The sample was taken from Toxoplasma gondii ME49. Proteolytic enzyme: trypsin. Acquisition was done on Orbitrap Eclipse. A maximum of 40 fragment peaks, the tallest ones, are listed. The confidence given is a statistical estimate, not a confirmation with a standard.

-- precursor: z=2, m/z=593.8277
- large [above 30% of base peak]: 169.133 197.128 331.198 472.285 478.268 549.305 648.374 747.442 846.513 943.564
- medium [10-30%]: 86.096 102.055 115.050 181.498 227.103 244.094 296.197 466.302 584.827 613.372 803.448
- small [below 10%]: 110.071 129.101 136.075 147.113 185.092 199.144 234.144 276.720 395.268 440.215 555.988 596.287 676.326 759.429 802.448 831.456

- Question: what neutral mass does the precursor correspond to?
  The value is 1185.641 Da, the product of (m/z − 1.00728) and 2.

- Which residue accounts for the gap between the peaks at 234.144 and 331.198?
  Gap of 97.054 observed, consistent with residue mass 97.053 for proline (P).

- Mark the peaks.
  y1 = 147.11 | y2 = 234.14 | y3 = 331.20 | y4 = 478.27 | y5 = 549.31 | y6 = 648.37 | y7 = 747.44 | y8 = 846.51 | y9 = 943.56 | y9 2+ = 472.29 | b2 = 115.05 | b3 = 244.09 | b5 = 440.22 | y1-H2O = 129.10 | precursor-H2O 2+ = 584.83 | PV-CO internal = 169.13 | PS internal = 185.09 | PV internal = 197.13 | VV internal = 199.14 | EP internal = 227.10 | PVV internal = 296.20 | PVVV internal = 395.27 | PVVVA internal = 466.30 | PVVVAF internal = 613.37 | Imm-E = 102.06

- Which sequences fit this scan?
  GGEPVVVAFPSK
Reliability: 99%

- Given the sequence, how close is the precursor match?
  The error is +1.2 ppm, given a calculated m/z of 593.8270.

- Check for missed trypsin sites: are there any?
  None.

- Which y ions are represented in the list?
  y1, y2, y3, y4, y5, y6, y7, y8 and y9.

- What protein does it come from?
  Alpha-glucan water dikinase 1, putative (TGME49_214260, S8G4I1), residues 1604 to 1615.